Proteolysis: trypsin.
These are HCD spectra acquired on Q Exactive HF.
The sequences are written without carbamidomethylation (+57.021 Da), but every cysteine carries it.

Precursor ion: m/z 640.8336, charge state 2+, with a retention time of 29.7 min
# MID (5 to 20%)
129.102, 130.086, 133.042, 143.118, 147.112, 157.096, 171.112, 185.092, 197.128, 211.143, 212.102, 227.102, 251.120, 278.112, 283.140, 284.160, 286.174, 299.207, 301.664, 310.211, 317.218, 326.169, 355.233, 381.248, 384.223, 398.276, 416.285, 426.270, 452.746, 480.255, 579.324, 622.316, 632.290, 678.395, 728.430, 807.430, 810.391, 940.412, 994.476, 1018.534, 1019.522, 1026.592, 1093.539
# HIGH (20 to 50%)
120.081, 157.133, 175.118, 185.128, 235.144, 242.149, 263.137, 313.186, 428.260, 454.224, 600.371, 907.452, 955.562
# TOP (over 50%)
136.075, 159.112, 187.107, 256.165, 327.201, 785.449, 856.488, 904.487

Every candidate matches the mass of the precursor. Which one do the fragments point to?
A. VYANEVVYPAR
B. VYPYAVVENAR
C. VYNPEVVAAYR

C, VYNPEVVAAYR. Matched b and y ions by option: 3 for A, 3 for B and 9 for C.

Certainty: high
Ion assignments: Y immonium 136.075; y(1) 175.118; a(2) 235.144; int VAA 242.149; b(2) 263.137; int PEV 326.169; y(8)²⁺ 452.746; y(4) 480.255; y(5) 579.324; y(6) 678.395; y(7) 807.430; y(8) 904.487; y(9) 1018.534